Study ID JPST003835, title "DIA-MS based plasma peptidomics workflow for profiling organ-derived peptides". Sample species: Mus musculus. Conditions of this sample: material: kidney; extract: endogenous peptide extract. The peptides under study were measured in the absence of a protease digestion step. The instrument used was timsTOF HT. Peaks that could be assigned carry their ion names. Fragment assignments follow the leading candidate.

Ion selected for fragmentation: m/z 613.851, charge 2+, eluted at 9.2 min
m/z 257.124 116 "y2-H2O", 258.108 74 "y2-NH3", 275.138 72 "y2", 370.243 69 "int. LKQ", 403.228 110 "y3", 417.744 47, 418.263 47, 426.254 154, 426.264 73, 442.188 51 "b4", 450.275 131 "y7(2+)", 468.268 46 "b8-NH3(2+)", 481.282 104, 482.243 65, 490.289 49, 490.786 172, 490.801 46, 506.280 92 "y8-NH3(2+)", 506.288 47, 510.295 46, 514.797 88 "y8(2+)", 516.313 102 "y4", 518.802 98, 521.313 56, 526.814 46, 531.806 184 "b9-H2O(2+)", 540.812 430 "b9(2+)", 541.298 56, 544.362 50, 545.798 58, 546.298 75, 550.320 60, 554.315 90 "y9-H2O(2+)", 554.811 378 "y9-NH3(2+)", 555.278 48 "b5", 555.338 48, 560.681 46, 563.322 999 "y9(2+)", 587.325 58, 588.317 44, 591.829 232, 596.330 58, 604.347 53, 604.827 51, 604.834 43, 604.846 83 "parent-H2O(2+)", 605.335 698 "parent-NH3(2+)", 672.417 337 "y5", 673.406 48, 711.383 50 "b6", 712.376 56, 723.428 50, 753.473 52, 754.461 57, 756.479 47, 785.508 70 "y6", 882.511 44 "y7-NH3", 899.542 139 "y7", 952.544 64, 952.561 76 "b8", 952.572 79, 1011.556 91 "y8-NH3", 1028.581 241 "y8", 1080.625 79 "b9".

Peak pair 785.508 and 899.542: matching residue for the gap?
The interval measures 114.034 and matches asparagine (N), residue mass 114.043.

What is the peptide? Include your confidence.
TPENLRLKQQ (0.99)

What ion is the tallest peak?
m/z 563.322, ion y9(2+), the last 9 residues (PENLRLKQQ), charge 2+.

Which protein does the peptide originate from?
LIM zinc-binding domain-containing Nebulette (Nebl, Q9DC07), residues 68 to 77 (not unique: other genes encoding it, 1).